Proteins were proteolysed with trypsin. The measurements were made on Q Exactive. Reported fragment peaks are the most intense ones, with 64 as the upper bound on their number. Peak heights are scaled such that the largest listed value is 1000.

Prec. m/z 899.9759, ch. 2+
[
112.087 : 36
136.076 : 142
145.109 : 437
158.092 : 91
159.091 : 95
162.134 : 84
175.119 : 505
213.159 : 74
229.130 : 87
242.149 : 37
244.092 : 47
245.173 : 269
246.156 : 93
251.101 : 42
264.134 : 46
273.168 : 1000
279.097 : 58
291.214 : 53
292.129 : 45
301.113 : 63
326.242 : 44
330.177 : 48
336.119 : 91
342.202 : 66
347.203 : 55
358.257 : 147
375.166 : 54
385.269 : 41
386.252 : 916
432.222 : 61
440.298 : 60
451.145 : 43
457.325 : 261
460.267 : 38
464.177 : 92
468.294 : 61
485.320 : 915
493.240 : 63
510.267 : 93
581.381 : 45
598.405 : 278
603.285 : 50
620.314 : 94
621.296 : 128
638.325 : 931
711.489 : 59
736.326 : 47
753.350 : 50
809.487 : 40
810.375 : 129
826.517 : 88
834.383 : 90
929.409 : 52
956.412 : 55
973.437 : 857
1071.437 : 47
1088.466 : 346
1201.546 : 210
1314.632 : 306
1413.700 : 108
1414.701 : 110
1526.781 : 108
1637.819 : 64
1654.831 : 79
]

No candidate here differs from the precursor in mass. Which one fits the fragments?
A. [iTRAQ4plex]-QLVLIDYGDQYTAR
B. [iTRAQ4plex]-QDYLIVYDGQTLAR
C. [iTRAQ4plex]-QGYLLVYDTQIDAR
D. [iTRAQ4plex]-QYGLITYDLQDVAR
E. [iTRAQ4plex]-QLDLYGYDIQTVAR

Choose A, [iTRAQ4plex]-QLVLIDYGDQYTAR. Matched b and y ion counts: 19 for A, 4 for B, 4 for C, 4 for D and 6 for E.

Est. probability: 0.99
Peak assignments: 112.087: Imm-R-NH3, 136.076: Imm-Y, 145.109: tag ion, 158.092: y1-NH3, 175.119: y1, 213.159: internal-LV, 229.130: y2-NH3, 244.092: internal-DQ, 245.173: a1, 246.156: y2, 251.101: internal-DY-CO, 264.134: internal-QY-CO, 273.168: b1, 279.097: internal-DY, 292.129: internal-QY, 301.113: internal-GDQ, 326.242: internal-LVL, 330.177: y3-NH3, 336.119: internal-DYG, 342.202: internal-LID, 347.203: y3, 358.257: a2, 386.252: b2, 451.145: internal-DYGD, 457.325: a3, 464.177: internal-YGDQ, 468.294: b3-NH3, 485.320: b3, 493.240: y4-NH3, 510.267: y4, 581.381: b4-NH3, 598.405: b4, 620.314: y5-H2O, 621.296: y5-NH3, 638.325: y5, 711.489: b5, 736.326: y6-NH3, 753.350: y6, 809.487: b6-NH3, 810.375: y7, 826.517: b6, 956.412: y8-NH3, 973.437: y8, 1071.437: y9-NH3, 1088.466: y9, 1201.546: y10, 1314.632: y11, 1413.700: y12, 1414.701: y12 iso1, 1526.781: y13